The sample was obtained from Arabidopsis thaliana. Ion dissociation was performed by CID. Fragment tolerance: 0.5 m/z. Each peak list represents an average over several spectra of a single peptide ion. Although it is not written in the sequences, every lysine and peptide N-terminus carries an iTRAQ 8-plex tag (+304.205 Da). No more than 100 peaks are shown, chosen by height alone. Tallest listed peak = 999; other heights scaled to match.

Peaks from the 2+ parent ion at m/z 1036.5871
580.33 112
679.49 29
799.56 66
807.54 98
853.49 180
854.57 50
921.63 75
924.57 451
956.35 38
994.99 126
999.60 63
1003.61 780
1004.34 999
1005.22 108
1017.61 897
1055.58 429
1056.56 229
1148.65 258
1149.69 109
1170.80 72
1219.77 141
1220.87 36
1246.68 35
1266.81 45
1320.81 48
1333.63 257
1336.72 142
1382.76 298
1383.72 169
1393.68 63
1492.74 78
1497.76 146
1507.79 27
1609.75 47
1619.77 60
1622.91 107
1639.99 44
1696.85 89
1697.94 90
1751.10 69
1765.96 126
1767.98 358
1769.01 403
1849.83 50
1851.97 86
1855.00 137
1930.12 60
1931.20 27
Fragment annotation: 580.33 y2 +EK, 679.49 y3 +V, 807.54 y5 +AG, 1017.61 y7 +PL, 1148.65 y8 +M, 1219.77 y9 +A, 1333.63 y10 +N, 1609.75 y12 +IY, 1696.85 y13 +S, 853.49 b5, 924.57 b6 +A, 1055.58 b7 +M, 1336.72 b10 +PLA, 1393.68 b11 +G, 1492.74 b12 +V, 999.60 y7-H2O, 854.57 b5 iso1, 1056.56 b7 iso1, 1149.69 y8 iso1, 1220.87 y9 iso1, 1697.94 y13 iso1
Match: ASIYNAMPLAGVEK - 99%
Formula: C79[13C]14H154N22[15N]2O26S
Calculated monoisotopic mass: 2071.1597 Da
Order taken from the database: I3-Y4, P8-L9, E13-K14